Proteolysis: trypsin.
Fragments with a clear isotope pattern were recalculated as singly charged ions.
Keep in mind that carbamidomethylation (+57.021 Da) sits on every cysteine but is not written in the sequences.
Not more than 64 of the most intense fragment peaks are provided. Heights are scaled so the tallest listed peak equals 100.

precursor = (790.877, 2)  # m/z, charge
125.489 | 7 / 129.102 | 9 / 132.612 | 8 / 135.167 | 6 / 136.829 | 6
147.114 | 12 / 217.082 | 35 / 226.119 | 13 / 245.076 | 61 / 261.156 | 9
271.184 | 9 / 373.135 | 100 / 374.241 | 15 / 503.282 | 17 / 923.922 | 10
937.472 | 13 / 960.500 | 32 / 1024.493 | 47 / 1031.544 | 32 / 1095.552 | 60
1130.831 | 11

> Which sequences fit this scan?
DEQLASM(ox)TSVELNK (confidence 99%)

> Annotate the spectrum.
147.114 y1 | 261.156 y2 | 374.241 y3 | 503.282 y4 | 937.472 y8 | 1024.493 y9 | 1095.552 y10 | 245.076 b2 | 373.135 b3 | 129.102 y1-H2O | 960.500 y9-CH4SO | 217.082 a2